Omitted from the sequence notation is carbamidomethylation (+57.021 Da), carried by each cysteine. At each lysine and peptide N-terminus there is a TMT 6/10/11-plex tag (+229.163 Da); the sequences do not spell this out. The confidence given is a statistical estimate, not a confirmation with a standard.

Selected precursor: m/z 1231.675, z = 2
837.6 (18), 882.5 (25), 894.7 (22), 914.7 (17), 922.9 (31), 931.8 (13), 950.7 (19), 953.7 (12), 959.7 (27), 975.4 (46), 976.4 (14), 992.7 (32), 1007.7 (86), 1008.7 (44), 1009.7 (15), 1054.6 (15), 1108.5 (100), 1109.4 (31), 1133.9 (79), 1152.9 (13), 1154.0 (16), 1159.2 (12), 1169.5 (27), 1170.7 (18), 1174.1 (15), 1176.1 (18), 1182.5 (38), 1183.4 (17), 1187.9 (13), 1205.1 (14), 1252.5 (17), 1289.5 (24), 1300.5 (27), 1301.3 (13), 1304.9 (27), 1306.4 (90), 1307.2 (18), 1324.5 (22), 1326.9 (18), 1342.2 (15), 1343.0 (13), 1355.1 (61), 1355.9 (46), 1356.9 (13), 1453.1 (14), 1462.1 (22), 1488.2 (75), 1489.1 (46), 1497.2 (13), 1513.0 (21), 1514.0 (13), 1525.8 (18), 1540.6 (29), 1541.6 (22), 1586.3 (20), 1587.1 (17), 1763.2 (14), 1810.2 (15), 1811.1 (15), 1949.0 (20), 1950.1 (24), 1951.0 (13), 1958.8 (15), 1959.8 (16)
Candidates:
- AAEQAHLWAELVFLYDK, probability 35%
- AYTSETYLMKHM[Oxidation]RK, probability 5%
Identified fragments for the first candidate: 837.6 b6+, 914.7 y5+, 950.7 b7+, 1326.9 y9+, 1513.0 y10+, 1514.0 y10+ iso1, 1763.2 y12+

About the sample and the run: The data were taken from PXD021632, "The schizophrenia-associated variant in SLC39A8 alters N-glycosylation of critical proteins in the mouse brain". The material is from Mus musculus. Cortex lysed in SDS, S-trap tryptic digestion, N-glycopeptide enrichment by HILIC and multi-lectin (ConA, WGA, RCA120), PNGase F deglycosylation, TMT 10-plex labelling, high-pH fractionation into 15 fractions, Orbitrap Fusion Lumos LC-MS/MS. Experimental condition: material: cerebral cortex; time: adult; extract: N-glycopeptides (HILIC and multi-lectin enrichment, PNGase F deglycosylated); fraction: 13. The peptides result from digestion with trypsin. Tandem mass spectra were obtained on Orbitrap Fusion Lumos by means of CID fragmentation. Fragment masses are of low resolution, good to about 0.5 m/z.